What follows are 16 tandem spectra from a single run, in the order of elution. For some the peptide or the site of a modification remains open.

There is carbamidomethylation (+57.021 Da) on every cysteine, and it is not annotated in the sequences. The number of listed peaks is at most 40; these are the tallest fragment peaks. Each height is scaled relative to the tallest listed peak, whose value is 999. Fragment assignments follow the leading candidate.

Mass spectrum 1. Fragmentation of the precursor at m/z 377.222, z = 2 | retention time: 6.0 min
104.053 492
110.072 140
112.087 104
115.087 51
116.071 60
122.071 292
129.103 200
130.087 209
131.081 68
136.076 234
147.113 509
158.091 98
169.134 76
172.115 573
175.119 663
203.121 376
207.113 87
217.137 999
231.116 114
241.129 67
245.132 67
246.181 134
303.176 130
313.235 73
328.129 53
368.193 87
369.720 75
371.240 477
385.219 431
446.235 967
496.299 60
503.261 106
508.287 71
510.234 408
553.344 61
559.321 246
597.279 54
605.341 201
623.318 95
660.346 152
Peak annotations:
175.119	y(1) +R
303.176	y(3) +GA
508.287	b(5)
158.091	y(1)-NH3
112.087	imm. R-NH3
Suggested sequence: KQPPGAR (0.30)
Observed mass: 752.429 Da

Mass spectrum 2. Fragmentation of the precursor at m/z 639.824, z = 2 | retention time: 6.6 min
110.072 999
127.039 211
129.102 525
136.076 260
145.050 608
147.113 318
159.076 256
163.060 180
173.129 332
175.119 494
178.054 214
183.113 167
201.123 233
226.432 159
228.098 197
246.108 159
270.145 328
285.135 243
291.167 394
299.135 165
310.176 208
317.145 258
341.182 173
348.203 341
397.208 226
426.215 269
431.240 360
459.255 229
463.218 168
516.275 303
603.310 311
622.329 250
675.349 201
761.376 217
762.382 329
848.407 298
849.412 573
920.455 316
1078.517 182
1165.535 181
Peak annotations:
147.113	y(1) +K
291.167	y(3) +GS
459.255	y(5) +PA
516.275	y(6) +G
603.310	y(7) +S
761.376	y(9) +SA
848.407	y(10) +S
201.123	b(2) +IS
129.102	y(1)-H2O
183.113	b(2)-H2O
270.145	b(3)-H2O
341.182	b(4)-H2O
173.129	a(2)
228.098	internal SSA-H2O
246.108	internal SSA
317.145	internal SSAA
762.382	y(9) iso1
849.412	y(10) iso1
Suggested sequence: ISSAASSASGPAGSK picked at isotope +1 (0.99)
Mods: none; Intensity explained: 45%; Protein: Uncharacterized protein (CHLRE_12g497000v5, A0A2K3D3I5); Observed mass: 1277.633 Da (M+1 peak)

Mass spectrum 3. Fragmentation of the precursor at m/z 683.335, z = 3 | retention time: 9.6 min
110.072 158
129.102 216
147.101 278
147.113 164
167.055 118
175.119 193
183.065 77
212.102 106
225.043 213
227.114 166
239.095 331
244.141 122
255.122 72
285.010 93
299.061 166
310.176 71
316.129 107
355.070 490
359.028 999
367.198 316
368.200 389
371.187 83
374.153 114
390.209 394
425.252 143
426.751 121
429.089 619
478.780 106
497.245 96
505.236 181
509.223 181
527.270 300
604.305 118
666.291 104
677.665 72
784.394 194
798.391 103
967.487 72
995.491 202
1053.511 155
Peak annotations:
175.119	y(1) +R
390.209	y(4) +AGS
505.236	y(5) +N(deam)
604.305	y(6) +V
371.187	y(7) 2+ +H
798.391	y(8) +G
1053.511	y(11) +PGT
244.141	b(2) +SR
784.394	b(8)
995.491	b(10) +PN
227.114	b(2)-NH3
677.665	precursor-NH3 3+
367.198	internal PPTA
110.072	imm. H
Suggested sequence: SRPPTASSPNPGTGHVN(deam)AGSR (0.90)
Mods: deamidation on N17; Intensity explained: 30%; Protein: Uncharacterized protein (CHLRE_02g091900v5, A0A2K3E1D8); Observed mass: 2046.983 Da

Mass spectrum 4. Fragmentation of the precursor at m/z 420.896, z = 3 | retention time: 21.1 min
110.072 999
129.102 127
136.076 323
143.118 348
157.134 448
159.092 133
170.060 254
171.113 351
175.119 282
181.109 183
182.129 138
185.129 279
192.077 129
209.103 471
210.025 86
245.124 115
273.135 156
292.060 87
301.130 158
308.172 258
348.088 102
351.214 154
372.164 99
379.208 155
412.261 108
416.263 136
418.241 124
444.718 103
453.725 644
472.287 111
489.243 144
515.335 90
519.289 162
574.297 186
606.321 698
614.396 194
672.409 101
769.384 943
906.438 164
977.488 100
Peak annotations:
175.119	y(1) +R
418.241	y(4) +GVS
519.289	y(5) +T
606.321	y(6) +S
769.384	y(7) +Y
906.438	y(8) +H
453.725	y(8) 2+
977.488	y(9) +A
489.243	y(9) 2+
574.297	y(11) 2+ +AV
185.129	b(2) +IA
245.124	y(2)-NH3
444.718	y(8)-H2O 2+
157.134	a(2)
143.118	internal AV-CO
171.113	internal AV
181.109	internal AH-CO
209.103	internal AH
273.135	internal HY-CO
301.130	internal HY
308.172	internal VAH
372.164	internal AHY
379.208	internal AVAH
110.072	imm. H
136.076	imm. Y
Suggested sequence: IAVAHYSTGVSR (0.99)
Mods: none; Intensity explained: 80%; Protein: Flagellar associated protein (CHLRE_05g245701v5, A0A2K3DS96); Observed mass: 1259.666 Da

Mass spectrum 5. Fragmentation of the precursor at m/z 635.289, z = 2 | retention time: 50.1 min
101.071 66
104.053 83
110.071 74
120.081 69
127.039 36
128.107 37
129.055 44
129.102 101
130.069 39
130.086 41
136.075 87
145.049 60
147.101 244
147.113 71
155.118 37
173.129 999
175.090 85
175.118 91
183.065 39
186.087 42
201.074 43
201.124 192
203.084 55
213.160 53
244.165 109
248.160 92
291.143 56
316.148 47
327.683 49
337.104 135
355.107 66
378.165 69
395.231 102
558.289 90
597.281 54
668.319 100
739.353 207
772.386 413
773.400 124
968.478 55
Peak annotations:
175.118	y(1) +R
597.281	y(5)
668.319	y(6) +A
739.353	y(7) +A
203.084	b(2) +MA
175.090	a(2)
104.053	imm. M
136.075	imm. Y
Suggested sequence: MADNVAAGYMAR (0.85)
Mods: none; Intensity explained: 17%; Protein: EF-1-gamma C-terminal domain-containing protein (CHLRE_16g690991v5, A0A2K3CW94); Observed mass: 1268.563 Da

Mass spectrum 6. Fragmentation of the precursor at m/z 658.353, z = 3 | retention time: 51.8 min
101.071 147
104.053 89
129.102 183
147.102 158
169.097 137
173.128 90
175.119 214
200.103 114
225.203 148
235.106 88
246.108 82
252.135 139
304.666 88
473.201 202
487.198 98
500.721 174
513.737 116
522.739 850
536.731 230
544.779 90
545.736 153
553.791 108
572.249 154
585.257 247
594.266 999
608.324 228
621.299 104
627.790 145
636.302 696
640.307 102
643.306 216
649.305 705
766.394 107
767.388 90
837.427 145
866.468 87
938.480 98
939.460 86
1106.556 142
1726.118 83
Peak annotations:
175.119	y(1) +R
608.324	y(6)
304.666	y(6) 2+
766.394	y(8) +GT
837.427	y(9) +A
938.480	y(10) +T
1106.556	y(12) +PA
553.791	y(12) 2+
200.103	b(2) +QA
866.468	b(9)
544.779	y(12)-H2O 2+
101.071	a(1)
Suggested sequence: QASLQVAPAPATAGTPAAGHR picked at isotope +1 (0.90)
Mods: none; Intensity explained: 19%; Protein: Uncharacterized protein (CHLRE_17g731001v5, A0A2K3CR03); Observed mass: 1972.037 Da (M+1 peak)

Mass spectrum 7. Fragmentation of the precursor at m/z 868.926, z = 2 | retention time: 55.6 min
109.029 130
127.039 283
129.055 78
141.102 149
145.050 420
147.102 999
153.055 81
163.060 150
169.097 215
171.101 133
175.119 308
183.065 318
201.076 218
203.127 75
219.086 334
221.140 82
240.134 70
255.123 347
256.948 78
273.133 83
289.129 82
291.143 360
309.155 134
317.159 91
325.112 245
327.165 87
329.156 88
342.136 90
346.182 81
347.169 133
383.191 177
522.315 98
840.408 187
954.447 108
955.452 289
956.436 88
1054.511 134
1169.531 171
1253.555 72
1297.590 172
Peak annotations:
175.119	y(1) +R
522.315	y(4) +PLH
840.408	y(7) +GCT
955.452	y(8) +N(deam)
1054.511	y(9) +V
1169.531	y(10) +D
1297.590	y(11) +Q
169.097	b(2) +AP
240.134	b(3) +A
327.165	b(4) +S
954.447	b(10)
309.155	b(4)-H2O
141.102	a(2)
Suggested sequence: APASLQDVN(deam)GCTPLHR (0.98)
Mods: deamidation on N9; Intensity explained: 29%; Protein: Uncharacterized protein (CHLRE_04g217908v5, A0A2K3DTD6); Observed mass: 1735.837 Da

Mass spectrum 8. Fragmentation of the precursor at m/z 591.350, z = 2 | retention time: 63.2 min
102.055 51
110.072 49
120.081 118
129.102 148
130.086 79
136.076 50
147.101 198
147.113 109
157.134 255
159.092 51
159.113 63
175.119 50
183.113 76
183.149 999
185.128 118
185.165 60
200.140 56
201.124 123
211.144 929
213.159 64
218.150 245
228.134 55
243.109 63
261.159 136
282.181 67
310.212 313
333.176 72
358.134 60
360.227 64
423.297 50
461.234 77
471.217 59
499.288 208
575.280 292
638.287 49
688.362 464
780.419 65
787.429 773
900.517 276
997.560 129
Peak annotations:
147.113	y(1) +K
218.150	y(2) +A
333.176	y(3) +D
461.234	y(4) +Q
575.280	y(5) +N
688.362	y(6) +I
787.429	y(7) +V
900.517	y(8) +L
997.560	y(9) +P
499.288	y(9) 2+
185.128	b(2) +LA
282.181	b(3) +P
129.102	y(1)-H2O
130.086	y(1)-NH3
200.140	y(2)-H2O
201.124	y(2)-NH3
157.134	a(2)
183.149	internal PL-CO
185.165	internal LV-CO
211.144	internal PL
213.159	internal LV
228.134	internal IN
243.109	internal NQ
310.212	internal PLV
358.134	internal NQD
423.297	internal PLVI
471.217	internal INQD
Suggested sequence: LAPLVINQDAK (0.99)
Mods: none; Intensity explained: 86%; Observed mass: 1180.685 Da

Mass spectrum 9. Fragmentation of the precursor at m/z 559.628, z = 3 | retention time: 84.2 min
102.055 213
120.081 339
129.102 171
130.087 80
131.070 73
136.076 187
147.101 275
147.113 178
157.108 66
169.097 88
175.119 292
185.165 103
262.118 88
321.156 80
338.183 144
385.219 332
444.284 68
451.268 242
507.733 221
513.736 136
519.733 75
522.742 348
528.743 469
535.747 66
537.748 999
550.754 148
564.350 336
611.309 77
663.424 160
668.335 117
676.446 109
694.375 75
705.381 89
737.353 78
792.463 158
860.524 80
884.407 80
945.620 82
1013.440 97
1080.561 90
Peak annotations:
175.119	y(1) +R
338.183	y(2) +Y
451.268	y(3) +L
564.350	y(4) +I
663.424	y(5) +V
792.463	y(6) +E
385.219	b(3) +RLD
611.309	b(5) +PE
668.335	b(6) +G
884.407	b(8) +SE
1013.440	b(9) +E
157.108	y(1)-H2O
321.156	y(2)-NH3
737.353	b(7)-H2O
102.055	imm. E
136.076	imm. Y
Suggested sequence: RLDPEGSEEVILYR picked at isotope +1 (0.99)
Mods: none; Intensity explained: 37%; Protein: Dynein-1-beta heavy chain, flagellar inner arm I1 complex (DHC10, Q9MBF8); Observed mass: 1675.862 Da (M+1 peak)

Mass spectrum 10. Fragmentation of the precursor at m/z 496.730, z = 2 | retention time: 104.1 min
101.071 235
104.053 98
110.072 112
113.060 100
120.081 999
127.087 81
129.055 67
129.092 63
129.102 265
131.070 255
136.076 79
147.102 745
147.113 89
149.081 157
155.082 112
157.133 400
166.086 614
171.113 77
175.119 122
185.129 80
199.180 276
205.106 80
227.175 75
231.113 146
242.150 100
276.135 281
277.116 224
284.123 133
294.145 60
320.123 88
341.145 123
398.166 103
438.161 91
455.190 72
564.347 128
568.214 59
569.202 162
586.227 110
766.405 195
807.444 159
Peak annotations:
166.086	y(1) +F
294.145	y(2) +Q
155.082	b(2) +GP
341.145	b(4) +GE
455.190	b(5) +N
586.227	b(6) +M
276.135	y(2)-H2O
277.116	y(2)-NH3
438.161	b(5)-NH3
568.214	b(6)-H2O
569.202	b(6)-NH3
127.087	a(2)
284.123	internal PGE
398.166	internal PGEN
101.071	imm. Q
104.053	imm. M
120.081	imm. F
Suggested sequence: GPGENMIQF (0.99)
Mods: none; Intensity explained: 48%; Protein: Flagellar associated protein (CHLRE_12g536600v5, A0A2K3D574); Observed mass: 991.445 Da

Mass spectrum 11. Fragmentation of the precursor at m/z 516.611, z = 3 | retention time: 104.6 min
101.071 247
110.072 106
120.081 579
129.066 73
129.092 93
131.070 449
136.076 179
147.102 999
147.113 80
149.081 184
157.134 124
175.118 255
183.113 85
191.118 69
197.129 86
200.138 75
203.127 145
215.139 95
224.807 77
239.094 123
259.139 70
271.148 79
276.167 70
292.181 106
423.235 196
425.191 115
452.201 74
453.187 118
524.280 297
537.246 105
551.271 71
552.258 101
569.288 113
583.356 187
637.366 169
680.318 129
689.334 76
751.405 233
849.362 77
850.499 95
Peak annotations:
175.118	y(1) +R
276.167	y(2) +T
423.235	y(3) +F
524.280	y(4) +T
637.366	y(5) +L
751.405	y(6) +N
569.288	b(5)
259.139	y(2)-NH3
452.201	b(4)-H2O
453.187	b(4)-NH3
551.271	b(5)-H2O
552.258	b(5)-NH3
680.318	b(6)-NH3
101.071	a(1)
197.129	internal LT-H2O
215.139	internal LT
110.072	imm. H
120.081	imm. F
Suggested sequence: QHGFVQVNLTFTR picked at isotope +1 (0.99)
Mods: none; Intensity explained: 46%; Protein: C2 domain-containing protein (CHLRE_02g110350v5, A0A2K3E2Y6); Observed mass: 1546.811 Da (M+1 peak)

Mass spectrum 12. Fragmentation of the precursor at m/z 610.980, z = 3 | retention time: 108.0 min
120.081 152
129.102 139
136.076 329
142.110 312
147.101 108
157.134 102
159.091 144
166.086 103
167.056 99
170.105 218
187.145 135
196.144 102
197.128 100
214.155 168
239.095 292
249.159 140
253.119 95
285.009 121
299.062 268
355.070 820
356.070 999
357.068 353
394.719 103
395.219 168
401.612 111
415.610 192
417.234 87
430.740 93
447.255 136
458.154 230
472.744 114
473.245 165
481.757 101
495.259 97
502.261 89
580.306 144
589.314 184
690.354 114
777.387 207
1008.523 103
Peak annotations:
129.102	y(1)-H2O
214.155	a(2)
136.076	imm. Y
Suggested sequence: QIYIAAICDGHGVLGDK picked at isotope +1 (0.40)
Observed mass: 1829.918 Da (M+1 peak)

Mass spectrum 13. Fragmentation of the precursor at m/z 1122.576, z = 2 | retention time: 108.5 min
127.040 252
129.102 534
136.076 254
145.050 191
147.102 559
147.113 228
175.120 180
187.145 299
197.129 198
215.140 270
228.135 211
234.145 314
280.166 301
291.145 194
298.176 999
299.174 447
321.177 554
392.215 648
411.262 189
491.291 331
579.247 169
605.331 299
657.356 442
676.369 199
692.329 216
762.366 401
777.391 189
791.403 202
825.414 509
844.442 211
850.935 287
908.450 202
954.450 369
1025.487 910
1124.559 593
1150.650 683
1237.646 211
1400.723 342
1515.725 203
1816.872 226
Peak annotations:
147.113	y(1) +K
234.145	y(2) +S
321.177	y(3) +S
392.215	y(4) +A
491.291	y(5) +V
605.331	y(6) +N
825.414	y(8) +GY
954.450	y(9) +E
1025.487	y(10) +A
1124.559	y(11) +V
1237.646	y(12) +L
1400.723	y(13) +Y
1515.725	y(14) +D
850.935	y(16) 2+ +GK
908.450	y(17) 2+ +N(deam)
215.140	b(2) +LT
844.442	b(8)
129.102	y(1)-H2O
197.129	b(2)-H2O
298.176	b(3)-H2O
411.262	b(4)-H2O
187.145	a(2)
136.076	imm. Y
Suggested sequence: LTTLN(deam)GKDYLVAEGYNVASSK (0.95)
Mods: deamidation on N5; Intensity explained: 64%; Protein: Radial spoke head protein 9 homolog (RSP9, Q27YU5); Observed mass: 2243.137 Da

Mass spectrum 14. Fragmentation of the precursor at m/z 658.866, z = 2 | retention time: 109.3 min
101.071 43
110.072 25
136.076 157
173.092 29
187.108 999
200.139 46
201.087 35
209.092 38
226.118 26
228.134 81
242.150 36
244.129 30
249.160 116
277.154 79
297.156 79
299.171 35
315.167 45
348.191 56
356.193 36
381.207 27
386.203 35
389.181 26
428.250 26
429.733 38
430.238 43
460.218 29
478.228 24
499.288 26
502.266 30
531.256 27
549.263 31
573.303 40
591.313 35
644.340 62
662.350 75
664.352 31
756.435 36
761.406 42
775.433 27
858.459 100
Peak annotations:
187.108	y(2) +PA
315.167	y(3) +Q
428.250	y(4) +I
277.154	b(2) +IY
348.191	b(3) +A
591.313	b(6) +ATA
662.350	b(7) +A
775.433	b(8) +I
297.156	y(3)-H2O
502.266	b(5)-H2O
573.303	b(6)-H2O
644.340	b(7)-H2O
249.160	a(2)
173.092	internal AT
200.139	internal IN-CO
226.118	internal QP
228.134	internal IN
242.150	internal IQ
244.129	internal AAT
299.171	internal AIN
356.193	internal NIQ
101.071	imm. Q
136.076	imm. Y
Suggested sequence: IYAATAAINIQPA (0.99)
Mods: none; Intensity explained: 78%; Observed mass: 1315.717 Da

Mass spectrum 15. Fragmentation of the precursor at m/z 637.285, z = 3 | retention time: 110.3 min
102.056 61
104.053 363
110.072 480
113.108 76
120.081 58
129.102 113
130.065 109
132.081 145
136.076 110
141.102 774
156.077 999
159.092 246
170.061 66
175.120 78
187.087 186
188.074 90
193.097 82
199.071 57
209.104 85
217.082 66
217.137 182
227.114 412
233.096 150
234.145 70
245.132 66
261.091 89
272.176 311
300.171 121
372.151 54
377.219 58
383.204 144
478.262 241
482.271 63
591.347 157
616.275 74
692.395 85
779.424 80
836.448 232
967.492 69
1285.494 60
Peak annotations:
156.077	y(1) +H
227.114	y(2) +A
383.204	y(4) +GV
482.271	y(5) +V
300.171	b(2) +LW
209.104	y(2)-H2O
272.176	a(2)
102.056	imm. E
110.072	imm. H
120.081	imm. F
136.076	imm. Y
159.092	imm. W
Suggested sequence: LWGYDEGHCYFVGVAH (0.90)
Mods: only the fixed ones; Intensity explained: 44%; Observed mass: 1908.833 Da

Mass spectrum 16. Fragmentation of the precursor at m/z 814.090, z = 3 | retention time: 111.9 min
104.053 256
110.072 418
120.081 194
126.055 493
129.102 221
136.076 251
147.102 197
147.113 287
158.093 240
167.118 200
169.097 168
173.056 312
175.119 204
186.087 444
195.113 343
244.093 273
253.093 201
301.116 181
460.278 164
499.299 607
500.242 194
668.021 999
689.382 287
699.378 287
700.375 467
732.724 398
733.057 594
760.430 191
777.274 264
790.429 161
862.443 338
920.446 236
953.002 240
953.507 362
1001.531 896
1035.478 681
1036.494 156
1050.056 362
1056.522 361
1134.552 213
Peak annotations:
175.119	y(1) +R
499.299	y(5)
699.378	y(7) +AE
862.443	y(8) +Y
1056.522	y(10) +GH
953.002	y(20) 2+
1001.531	y(21) 2+ +P
1050.056	y(22) 2+ +P
732.724	y(23) 3+ +P
173.056	b(2) +DG
244.093	b(3) +A
158.093	y(1)-NH3
110.072	imm. H
136.076	imm. Y
700.375	y(7) iso1
733.057	y(23) 3+ iso1
953.507	y(20) 2+ iso1
Suggested sequence: DGAPPPPAASPGAALLGHYAEPGLGR picked at isotope +1 (0.90)
Mods: none; Intensity explained: 50%; Protein: adenylate kinase (CHLRE_06g249900v5, A8HYW3); Observed mass: 2439.248 Da (M+1 peak)

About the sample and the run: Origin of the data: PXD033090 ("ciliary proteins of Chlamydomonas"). Biological source: Chlamydomonas reinhardtii. The study asks how different transition zone proteins control the protein composition of cilia in Chlamydomonas reinhardtii. Cilia were isolated from wild type and three transition zone mutants (tctn1, cep290, nphp4) and profiled by label-free proteomics. Conditions of this sample: strain: 21gr (CC-1690, mt+); genotype: wild type; material: cilia. The proteins underwent trypsin digestion. Data were collected with HCD fragmentation on Q Exactive HF.